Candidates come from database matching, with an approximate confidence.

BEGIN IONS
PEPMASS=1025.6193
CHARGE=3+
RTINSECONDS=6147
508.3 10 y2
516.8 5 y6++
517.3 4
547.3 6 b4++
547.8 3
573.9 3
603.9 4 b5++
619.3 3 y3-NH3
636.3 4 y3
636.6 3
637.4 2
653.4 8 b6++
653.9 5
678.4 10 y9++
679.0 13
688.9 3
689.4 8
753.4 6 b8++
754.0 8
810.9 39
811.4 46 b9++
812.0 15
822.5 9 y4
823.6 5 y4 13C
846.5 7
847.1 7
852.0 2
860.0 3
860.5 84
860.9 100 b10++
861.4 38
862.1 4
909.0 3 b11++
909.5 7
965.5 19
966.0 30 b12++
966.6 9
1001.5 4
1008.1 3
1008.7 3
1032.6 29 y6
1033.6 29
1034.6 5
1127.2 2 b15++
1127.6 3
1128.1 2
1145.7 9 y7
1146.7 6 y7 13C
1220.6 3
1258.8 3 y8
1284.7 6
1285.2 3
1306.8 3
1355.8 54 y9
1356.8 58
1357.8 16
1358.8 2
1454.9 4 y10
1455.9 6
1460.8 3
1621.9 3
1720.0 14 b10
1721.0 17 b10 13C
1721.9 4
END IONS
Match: [TMTpro]-K[TMTpro]IQDLVAEDVPILPLWQGK[TMTpro] (99%)
Molecular formula: C125[13C]21H239N27[15N]6O37; Error: -0.0 ppm; Bonds covered: 12 of 18; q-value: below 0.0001; Protein: Putative lipoprotein oligopeptide binding protein (KY5_1458c, A0A291Q4Q0); Taxon: Streptomyces formicae; Precursor neutral mass: 3073.836 Da; Stretches of unproven order: K1-D4, A7-E8, P14-L15, G18-K19

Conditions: The analysed material came from Streptomyces formicae. Proteins were subjected to digestion with trypsin. Precursors were fragmented using CID; instrument: Orbitrap Eclipse. The fragment scans are low resolution (about ±0.5 m/z).